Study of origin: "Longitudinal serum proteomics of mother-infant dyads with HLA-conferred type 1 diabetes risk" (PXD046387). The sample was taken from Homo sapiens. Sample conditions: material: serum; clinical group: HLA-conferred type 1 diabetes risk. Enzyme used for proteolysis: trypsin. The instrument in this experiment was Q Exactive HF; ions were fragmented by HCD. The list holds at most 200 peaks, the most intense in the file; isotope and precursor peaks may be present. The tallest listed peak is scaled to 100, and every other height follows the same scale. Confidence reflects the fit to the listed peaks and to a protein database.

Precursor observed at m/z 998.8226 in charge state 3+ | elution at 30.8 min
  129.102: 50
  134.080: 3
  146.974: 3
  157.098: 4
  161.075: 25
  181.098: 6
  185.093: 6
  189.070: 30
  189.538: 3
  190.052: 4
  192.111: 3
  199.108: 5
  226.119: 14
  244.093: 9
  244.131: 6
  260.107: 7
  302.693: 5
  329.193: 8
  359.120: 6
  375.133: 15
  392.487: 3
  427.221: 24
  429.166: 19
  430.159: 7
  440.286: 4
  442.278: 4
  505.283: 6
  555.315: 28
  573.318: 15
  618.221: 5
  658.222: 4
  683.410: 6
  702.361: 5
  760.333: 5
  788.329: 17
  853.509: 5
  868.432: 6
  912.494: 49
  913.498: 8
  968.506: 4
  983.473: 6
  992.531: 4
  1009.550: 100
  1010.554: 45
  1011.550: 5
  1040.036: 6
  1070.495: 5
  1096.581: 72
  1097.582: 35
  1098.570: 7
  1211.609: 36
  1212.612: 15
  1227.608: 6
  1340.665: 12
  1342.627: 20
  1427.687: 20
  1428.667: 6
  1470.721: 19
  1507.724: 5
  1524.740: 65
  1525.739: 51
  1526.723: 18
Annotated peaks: 1009.550 (y9), 1096.581 (y10), 1524.740 (y14), 1525.739 (y14 iso1), 912.494 (y8), 1010.554 (y9 iso1), 1211.609 (y11), 1097.582 (y10 iso1), 189.070 (b2), 555.315 (internal-PTIDK), 161.075 (a2), 427.221 (internal-PTID), 1342.627 (b13), 1427.687 (y13), 1470.721 (b14), 429.166 (internal-PSED), 788.329 (b8), 573.318 (y5), 375.133 (b4), 1212.612 (y11 iso1), 1340.665 (y12), 244.093 (internal-DQ), 329.193 (y3), 913.498 (y8 iso1), 430.159 (internal-ADQD), 260.107 (b3), 185.093 (internal-PS), 181.098 (internal-PT-H2O), 1227.608 (b12), 359.120 (internal-DQD), 505.283 (y9++), 1040.036 (y19++), 244.131 (internal-DK), 618.221 (b6), 1011.550 (y9 iso2), 199.108 (internal-PT), 702.361 (y6), 760.333 (a8), 1507.724 (y14-NH3), 157.098 (internal-PS-CO), 440.286 (internal-LKPT), 658.222 (b7-NH3), 442.278 (y4), 992.531 (y9-NH3)
Ranking:
1) GMADQDGLKPTIDKPSEDSPPLEMLGPR | confident
Modifications: none; Calculated monoisotopic mass: 2993.4474 Da; Mass error: -0.5 ppm; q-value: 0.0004; Taxon: Homo sapiens; Measured neutral mass: 2993.446 Da